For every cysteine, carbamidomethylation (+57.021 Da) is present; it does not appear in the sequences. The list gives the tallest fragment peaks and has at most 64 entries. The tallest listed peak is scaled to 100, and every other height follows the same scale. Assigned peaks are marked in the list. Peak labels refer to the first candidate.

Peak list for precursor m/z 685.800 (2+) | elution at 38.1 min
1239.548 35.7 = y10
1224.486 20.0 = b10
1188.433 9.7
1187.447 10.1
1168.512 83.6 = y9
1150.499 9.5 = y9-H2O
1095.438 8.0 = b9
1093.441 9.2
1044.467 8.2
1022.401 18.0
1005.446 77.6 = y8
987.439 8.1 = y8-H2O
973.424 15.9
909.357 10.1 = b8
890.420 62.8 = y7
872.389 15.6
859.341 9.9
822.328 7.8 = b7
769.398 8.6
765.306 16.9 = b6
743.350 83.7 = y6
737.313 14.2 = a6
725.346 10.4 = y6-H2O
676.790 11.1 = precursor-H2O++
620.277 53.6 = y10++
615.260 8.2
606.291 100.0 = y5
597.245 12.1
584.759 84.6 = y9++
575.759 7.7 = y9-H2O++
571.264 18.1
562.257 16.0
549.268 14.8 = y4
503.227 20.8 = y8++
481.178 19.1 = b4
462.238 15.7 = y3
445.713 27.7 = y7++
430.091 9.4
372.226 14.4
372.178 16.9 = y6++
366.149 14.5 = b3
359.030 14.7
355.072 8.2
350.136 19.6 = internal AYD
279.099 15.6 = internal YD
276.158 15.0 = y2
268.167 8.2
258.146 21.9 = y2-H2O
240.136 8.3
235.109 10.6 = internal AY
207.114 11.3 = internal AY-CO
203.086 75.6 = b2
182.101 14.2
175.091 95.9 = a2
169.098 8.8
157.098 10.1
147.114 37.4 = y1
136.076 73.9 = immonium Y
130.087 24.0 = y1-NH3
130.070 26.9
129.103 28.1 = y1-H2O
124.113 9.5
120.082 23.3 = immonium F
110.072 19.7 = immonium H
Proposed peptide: MAYDFHGSWEK
Posterior probability: 99%
Next best: none
Modified residues: none | Molecular formula: C63H83N15O18S | Bond coverage: 10 of 10 | Source protein: Chitotriosidase-1 (CHIT1, Q13231) | Species: Homo sapiens | Precursor neutral mass: 1369.585 Da | Residues whose order the peaks leave open: none

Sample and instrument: This one is from Homo sapiens. Fragmentation method: HCD.